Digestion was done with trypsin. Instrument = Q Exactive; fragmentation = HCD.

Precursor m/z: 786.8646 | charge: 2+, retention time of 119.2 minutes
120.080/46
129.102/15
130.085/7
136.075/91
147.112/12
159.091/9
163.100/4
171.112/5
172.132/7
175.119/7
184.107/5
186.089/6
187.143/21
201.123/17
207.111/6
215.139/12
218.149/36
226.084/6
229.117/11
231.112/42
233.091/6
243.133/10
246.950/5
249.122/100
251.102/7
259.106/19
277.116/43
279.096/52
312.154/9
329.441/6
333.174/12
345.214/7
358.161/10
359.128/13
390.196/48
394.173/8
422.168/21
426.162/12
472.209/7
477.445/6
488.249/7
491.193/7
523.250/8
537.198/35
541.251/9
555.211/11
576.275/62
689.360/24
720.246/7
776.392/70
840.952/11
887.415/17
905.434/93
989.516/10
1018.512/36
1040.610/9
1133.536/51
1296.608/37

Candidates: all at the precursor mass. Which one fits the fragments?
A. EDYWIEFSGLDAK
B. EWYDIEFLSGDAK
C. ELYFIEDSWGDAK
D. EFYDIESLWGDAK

The answer is D, EFYDIESLWGDAK.

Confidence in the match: very strong
Peak identities:
* 249.122 = a2
* 905.434 = y8
* 136.075 = imm(Y)
* 776.392 = y7
* 576.275 = y5
* 279.096 = internal YD
* 1133.536 = y10
* 390.196 = y4
* 120.080 = imm(F)
* 277.116 = b2
* 1296.608 = y11
* 218.149 = y2
* 1018.512 = y9
* 537.198 = b4-H2O
* 689.360 = y6
* 422.168 = b3-H2O
* 259.106 = b2-H2O
* 201.123 = y2-NH3
* 887.415 = y8-H2O
* 129.102 = y1-H2O
* 333.174 = y3
* 215.139 = internal IE-CO
* 147.112 = y1
* 426.162 = internal FYD
* 555.211 = b4
* 229.117 = internal DI
* 243.133 = internal IE
* 358.161 = internal DIE
* 159.091 = imm(W)
* 130.085 = y1-NH3
* 251.102 = internal YD-CO